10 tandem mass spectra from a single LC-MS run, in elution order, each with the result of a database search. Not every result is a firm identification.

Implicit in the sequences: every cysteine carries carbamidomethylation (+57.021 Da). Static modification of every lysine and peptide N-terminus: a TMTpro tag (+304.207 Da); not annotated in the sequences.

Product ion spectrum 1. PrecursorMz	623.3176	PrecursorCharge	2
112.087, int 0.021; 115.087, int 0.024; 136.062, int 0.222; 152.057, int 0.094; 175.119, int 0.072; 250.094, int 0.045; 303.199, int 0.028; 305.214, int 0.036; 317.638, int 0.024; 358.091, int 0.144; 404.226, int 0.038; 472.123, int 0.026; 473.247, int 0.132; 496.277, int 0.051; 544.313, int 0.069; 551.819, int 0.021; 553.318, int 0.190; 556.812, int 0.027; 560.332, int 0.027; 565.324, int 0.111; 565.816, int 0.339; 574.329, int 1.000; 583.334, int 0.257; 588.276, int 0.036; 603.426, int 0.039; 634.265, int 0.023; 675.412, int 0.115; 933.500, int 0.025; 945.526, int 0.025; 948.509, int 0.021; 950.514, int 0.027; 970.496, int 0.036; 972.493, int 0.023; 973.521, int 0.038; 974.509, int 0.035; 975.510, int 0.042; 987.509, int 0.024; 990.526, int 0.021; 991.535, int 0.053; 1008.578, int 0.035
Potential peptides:
1. VRDS[Phospho]TGAR (0.95)
2. VRDST[Phospho]GAR (0.05)
Precursor error: +0.6 ppm
Bonds covered: 3 of 7
Neutral mass: 1244.621 Da
Peaks accounted for (best match):
m/z 175.12: y1
m/z 404.23: y4
m/z 675.41: b3
m/z 473.25: y5-98
m/z 588.28: y6-98
m/z 973.52: b7-98
m/z 574.33: p-98^2
m/z 112.09: imm R-17
m/z 305.21: tag ion

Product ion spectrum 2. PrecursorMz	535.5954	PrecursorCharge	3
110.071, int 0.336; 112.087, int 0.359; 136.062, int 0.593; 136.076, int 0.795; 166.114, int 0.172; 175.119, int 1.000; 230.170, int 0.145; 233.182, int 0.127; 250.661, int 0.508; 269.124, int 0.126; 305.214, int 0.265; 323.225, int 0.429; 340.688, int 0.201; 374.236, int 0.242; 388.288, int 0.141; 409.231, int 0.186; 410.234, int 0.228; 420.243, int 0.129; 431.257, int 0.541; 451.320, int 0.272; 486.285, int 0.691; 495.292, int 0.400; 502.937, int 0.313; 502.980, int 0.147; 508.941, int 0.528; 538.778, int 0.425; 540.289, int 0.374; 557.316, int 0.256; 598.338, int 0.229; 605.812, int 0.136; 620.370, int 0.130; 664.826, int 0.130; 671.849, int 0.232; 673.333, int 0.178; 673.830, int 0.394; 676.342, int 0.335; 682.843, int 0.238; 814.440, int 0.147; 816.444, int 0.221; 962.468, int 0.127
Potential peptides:
1. GS[Phospho]PTSAYPERR (0.90)
Precursor error: -2.3 ppm
Bonds covered: 4 of 10
Neutral mass: 1603.764 Da
Peaks accounted for:
m/z 175.12: y1
m/z 166.11: y2^2
m/z 557.32: y4
m/z 538.78: y9^2
m/z 540.29: y4-17
m/z 962.47: y8-17
m/z 431.26: b2-98
m/z 502.94: p-98^3
m/z 112.09: imm R-17
m/z 136.08: imm Y
m/z 305.21: tag ion

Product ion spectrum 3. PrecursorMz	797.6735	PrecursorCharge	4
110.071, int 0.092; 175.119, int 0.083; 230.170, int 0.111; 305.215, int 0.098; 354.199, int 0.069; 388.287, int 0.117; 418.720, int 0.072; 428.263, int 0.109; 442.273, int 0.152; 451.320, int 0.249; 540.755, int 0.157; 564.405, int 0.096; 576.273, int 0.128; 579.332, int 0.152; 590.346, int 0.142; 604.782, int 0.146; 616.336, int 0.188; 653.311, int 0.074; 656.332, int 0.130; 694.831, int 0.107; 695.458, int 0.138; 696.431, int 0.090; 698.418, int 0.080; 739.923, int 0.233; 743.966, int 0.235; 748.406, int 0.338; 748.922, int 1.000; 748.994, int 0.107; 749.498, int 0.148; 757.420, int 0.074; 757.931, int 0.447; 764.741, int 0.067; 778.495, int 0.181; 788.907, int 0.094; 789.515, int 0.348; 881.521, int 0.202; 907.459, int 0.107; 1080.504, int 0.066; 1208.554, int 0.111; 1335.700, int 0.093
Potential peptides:
1. HHQEEDAGPTQPS[Phospho]PAKPQLK (0.90)
2. HHQEEDAGPT[Phospho]QPSPAKPQLK (0.10)
Precursor error: +0.1 ppm
Bonds covered: 12 of 19
Neutral mass: 3186.665 Da
Peaks accounted for (best match):
m/z 451.32: y1
m/z 564.41: y2
m/z 789.52: y4
m/z 695.46: y7^2
m/z 442.27: b1
m/z 579.33: b2
m/z 354.20: b3^2
m/z 418.72: b4^2
m/z 1080.50: b6
m/z 540.76: b6^2
m/z 576.27: b7^2
m/z 1208.55: b8
m/z 604.78: b8^2
m/z 653.31: b9^2
m/z 778.50: y9-98^2
m/z 694.83: b10-18^2
m/z 110.07: imm H
m/z 305.22: tag ion

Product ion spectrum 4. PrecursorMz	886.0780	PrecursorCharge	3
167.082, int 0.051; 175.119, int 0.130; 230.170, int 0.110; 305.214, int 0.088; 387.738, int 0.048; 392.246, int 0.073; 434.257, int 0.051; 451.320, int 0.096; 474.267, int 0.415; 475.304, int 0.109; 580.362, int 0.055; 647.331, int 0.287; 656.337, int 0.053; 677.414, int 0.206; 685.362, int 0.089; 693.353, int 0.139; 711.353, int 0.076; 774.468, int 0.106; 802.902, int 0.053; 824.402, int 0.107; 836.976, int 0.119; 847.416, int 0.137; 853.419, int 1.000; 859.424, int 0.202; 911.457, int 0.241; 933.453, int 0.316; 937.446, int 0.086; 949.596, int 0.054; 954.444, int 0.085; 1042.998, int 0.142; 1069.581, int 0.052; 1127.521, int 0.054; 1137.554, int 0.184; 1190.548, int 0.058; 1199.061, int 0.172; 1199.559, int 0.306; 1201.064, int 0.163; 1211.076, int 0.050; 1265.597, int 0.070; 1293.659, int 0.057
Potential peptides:
1. SWDSSSPVDRPEPEAAS[Phospho]PTTR (0.90)
Precursor error: -0.6 ppm
Bonds covered: 9 of 20
Neutral mass: 2655.212 Da
Peaks accounted for:
m/z 175.12: y1
m/z 474.27: y4
m/z 392.25: b1
m/z 693.35: b3
m/z 954.44: b6
m/z 1265.60: b9
m/z 711.35: b10^2
m/z 824.40: b12^2
m/z 937.45: b14^2
m/z 685.36: y7-98
m/z 911.46: y9-98
m/z 1137.55: y11-98
m/z 1293.66: y12-98
m/z 647.33: y12-98^2
m/z 802.90: y15-98^2
m/z 933.45: y18-98^2
m/z 1043.00: b17-98^2
m/z 853.42: p-98^3
m/z 305.21: tag ion

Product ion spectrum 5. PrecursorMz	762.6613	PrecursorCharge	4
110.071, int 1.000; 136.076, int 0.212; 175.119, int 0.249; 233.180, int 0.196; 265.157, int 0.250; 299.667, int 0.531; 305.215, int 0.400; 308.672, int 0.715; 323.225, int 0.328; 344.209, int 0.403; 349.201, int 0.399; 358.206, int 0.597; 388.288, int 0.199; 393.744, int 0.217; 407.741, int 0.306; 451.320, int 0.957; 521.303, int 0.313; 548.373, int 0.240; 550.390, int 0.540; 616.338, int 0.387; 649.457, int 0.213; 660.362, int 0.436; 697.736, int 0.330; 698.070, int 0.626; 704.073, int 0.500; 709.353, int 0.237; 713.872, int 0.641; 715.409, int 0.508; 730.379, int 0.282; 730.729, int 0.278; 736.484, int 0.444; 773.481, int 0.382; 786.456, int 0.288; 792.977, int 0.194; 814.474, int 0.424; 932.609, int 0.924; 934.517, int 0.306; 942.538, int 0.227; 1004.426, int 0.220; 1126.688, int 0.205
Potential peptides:
1. SHSVVQQPES[Phospho]PVYVGHPVSVVK (0.95)
Precursor error: +0.7 ppm
Bonds covered: 12 of 21
Neutral mass: 3046.616 Da
Peaks accounted for:
m/z 451.32: y1
m/z 550.39: y2
m/z 649.46: y3
m/z 736.48: y4
m/z 932.61: y6
m/z 1126.69: y8
m/z 792.98: y12^2
m/z 265.16: b2^2
m/z 616.34: b3
m/z 308.67: b3^2
m/z 715.41: b4
m/z 358.21: b4^2
m/z 814.47: b5
m/z 407.74: b5^2
m/z 942.54: b6
m/z 299.67: b3-18^2
m/z 349.20: b4-18^2
m/z 110.07: imm H
m/z 136.08: imm Y
m/z 305.22: tag ion

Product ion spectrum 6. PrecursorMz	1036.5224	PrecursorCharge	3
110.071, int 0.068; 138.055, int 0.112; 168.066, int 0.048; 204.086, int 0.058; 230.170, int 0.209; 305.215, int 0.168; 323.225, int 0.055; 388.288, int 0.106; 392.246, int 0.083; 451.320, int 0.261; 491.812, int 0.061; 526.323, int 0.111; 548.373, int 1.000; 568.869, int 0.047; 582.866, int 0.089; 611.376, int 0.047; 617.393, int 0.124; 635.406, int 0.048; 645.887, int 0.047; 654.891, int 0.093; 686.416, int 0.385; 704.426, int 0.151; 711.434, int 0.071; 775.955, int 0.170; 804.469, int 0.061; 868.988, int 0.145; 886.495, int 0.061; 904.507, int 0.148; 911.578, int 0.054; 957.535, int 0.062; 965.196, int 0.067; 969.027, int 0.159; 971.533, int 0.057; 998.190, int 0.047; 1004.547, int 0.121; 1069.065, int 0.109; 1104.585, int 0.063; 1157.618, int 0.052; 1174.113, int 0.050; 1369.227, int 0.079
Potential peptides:
1. SSKAS[Phospho]LGSLEGEAEAEASS[Phospho]PK (0.60)
2. SSKAS[Phospho]LGSLEGEAEAEAS[Phospho]SPK (0.35)
Neutral mass: 3106.545 Da
Peaks accounted for (best match):
m/z 451.32: y1
m/z 548.37: y2
m/z 392.25: b1
m/z 911.58: b3
m/z 491.81: b4^2
m/z 617.39: y3-98
m/z 704.43: y4-98
m/z 904.51: y6-98
m/z 1104.59: y8-98
m/z 526.32: b5-98^2
m/z 582.87: b6-98^2
m/z 611.38: b7-98^2
m/z 654.89: b8-98^2
m/z 711.43: b9-98^2
m/z 775.96: b10-98^2
m/z 804.47: b11-98^2
m/z 868.99: b12-98^2
m/z 969.03: b14-98^2
m/z 1004.55: b15-98^2
m/z 1069.07: b16-98^2
m/z 305.22: tag ion

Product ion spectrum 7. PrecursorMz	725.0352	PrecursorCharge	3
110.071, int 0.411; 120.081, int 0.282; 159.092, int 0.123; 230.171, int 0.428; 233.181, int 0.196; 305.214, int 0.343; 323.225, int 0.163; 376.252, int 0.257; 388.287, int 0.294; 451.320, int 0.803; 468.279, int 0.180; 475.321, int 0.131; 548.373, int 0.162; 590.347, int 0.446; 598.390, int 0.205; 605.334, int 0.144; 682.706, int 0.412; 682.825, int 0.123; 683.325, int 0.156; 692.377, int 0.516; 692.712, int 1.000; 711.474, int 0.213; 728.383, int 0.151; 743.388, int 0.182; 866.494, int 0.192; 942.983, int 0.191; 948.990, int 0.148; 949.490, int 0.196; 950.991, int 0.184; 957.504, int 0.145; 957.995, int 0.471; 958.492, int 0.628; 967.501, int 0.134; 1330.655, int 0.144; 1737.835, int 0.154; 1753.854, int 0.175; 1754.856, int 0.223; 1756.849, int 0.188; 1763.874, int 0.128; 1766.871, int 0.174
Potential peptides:
1. AVDSS[Phospho]SMREDLFK (0.50)
2. AVDS[Phospho]SSMREDLFK (0.25)
3. AVDSSS[Phospho]MREDLFK (0.25)
Neutral mass: 2172.084 Da
Peaks accounted for (best match):
m/z 451.32: y1
m/z 598.39: y2
m/z 711.47: y3
m/z 376.25: b1
m/z 475.32: b2
m/z 590.35: b3
m/z 743.39: y10-98^2
m/z 682.83: b10-98^2
m/z 692.38: p-98^3
m/z 120.08: imm F
m/z 305.21: tag ion
m/z 683.33: b10-98^2 M+1
m/z 692.71: p-98^3 M+1

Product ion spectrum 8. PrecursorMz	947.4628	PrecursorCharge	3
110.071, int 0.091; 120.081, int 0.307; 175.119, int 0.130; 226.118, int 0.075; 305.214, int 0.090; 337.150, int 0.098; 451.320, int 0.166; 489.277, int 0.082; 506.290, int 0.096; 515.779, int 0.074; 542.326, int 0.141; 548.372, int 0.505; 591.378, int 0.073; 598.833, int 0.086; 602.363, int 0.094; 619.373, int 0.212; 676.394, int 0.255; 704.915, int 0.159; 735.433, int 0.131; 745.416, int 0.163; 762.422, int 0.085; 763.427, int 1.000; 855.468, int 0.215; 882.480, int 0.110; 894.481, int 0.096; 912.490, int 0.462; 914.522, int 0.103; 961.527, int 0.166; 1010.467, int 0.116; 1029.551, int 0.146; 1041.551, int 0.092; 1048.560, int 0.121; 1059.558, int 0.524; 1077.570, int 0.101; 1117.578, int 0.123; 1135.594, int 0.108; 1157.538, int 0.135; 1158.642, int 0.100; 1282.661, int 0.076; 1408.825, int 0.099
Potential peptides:
1. GSGLGSPTSSFNSTVFGPSS[Phospho]LNSLR (0.55)
2. GSGLGSPTSSFNSTVFGPS[Phospho]SLNSLR (0.40)
Neutral mass: 2839.367 Da
Peaks accounted for (best match):
m/z 175.12: y1
m/z 489.28: y4
m/z 602.36: y5
m/z 1010.47: y9
m/z 1157.54: y10
m/z 506.29: b3
m/z 619.37: b4
m/z 676.39: b5
m/z 763.43: b6
m/z 961.53: b8
m/z 1048.56: b9
m/z 1135.59: b10
m/z 1282.66: b11
m/z 855.47: y8-98
m/z 912.49: y9-98
m/z 1059.56: y10-98
m/z 745.42: b6-18
m/z 1117.58: b10-18
m/z 591.38: a4
m/z 735.43: a6
m/z 120.08: imm F
m/z 305.21: tag ion

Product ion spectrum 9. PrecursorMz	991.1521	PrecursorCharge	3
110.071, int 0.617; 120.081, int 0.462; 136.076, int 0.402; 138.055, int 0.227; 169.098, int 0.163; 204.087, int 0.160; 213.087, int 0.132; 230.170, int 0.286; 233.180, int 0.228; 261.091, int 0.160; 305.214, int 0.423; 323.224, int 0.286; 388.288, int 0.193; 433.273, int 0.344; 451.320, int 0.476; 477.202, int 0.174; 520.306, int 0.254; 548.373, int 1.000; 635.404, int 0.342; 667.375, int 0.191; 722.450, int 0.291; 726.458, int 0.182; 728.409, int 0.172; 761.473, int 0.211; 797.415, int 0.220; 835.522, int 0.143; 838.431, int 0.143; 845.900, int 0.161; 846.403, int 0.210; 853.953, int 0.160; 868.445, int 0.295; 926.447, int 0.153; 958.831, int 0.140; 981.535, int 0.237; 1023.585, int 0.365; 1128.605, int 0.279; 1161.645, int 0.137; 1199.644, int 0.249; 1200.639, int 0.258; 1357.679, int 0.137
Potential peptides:
1. QSFGGSLFAYS[Phospho]PGGAHGMLSSPK (0.75)
2. QSFGGSLFAY[Phospho]SPGGAHGMLSSPK (0.15)
Neutral mass: 2970.434 Da
Peaks accounted for (best match):
m/z 451.32: y1
m/z 548.37: y2
m/z 635.40: y3
m/z 835.52: y5
m/z 1023.59: y7
m/z 433.27: b1
m/z 520.31: b2
m/z 667.38: b3
m/z 868.45: b6
m/z 981.54: b7
m/z 1128.61: b8
m/z 1199.64: b9
m/z 110.07: imm H
m/z 120.08: imm F
m/z 136.08: imm Y
m/z 305.21: tag ion
m/z 1200.64: b9 M+1

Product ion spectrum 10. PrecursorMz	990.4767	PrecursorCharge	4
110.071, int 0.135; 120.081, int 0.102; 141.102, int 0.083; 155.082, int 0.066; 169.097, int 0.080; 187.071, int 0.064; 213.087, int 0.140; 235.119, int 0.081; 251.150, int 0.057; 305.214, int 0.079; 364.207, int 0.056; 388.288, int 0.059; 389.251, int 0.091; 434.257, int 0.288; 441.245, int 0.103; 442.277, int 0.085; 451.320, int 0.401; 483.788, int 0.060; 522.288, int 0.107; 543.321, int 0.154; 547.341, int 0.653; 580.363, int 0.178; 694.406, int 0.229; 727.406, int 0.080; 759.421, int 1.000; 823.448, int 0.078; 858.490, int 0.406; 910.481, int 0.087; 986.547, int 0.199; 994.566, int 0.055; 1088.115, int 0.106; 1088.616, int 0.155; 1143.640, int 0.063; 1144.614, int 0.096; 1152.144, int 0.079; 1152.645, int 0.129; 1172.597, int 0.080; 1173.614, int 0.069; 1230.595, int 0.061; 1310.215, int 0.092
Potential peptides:
1. ELPDVQGESDSIS[Phospho]PLLLHLEDDDFSENEK (0.60)
2. ELPDVQGESDS[Phospho]ISPLLLHLEDDDFSENEK (0.15)
3. ELPDVQGES[Phospho]DSISPLLLHLEDDDFSENEK (0.15)
Neutral mass: 3957.878 Da
Peaks accounted for (best match):
m/z 451.32: y1
m/z 580.36: y2
m/z 694.41: y3
m/z 823.45: y4
m/z 910.48: y5
m/z 434.26: b1
m/z 547.34: b2
m/z 759.42: b4
m/z 858.49: b5
m/z 986.55: b6
m/z 187.07: internal-GE
m/z 213.09: internal-PD
m/z 251.15: internal-LH
m/z 110.07: imm H
m/z 120.08: imm F
m/z 305.21: tag ion

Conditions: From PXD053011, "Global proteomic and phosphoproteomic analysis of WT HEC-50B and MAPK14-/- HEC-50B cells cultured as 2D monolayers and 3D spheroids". The sample is from Homo sapiens. Conditions of this sample: strain: HEC-50B; material: cells; time: 12 days culture; extract: phosphopeptides (Fe-NTA enrichment); mixed conditions: wild type and MAPK14 knockout, 2D monolayer and 3D spheroid; fraction: 1. enzyme=trypsin. Which instrument and fragmentation? Orbitrap Exploris 480 and HCD.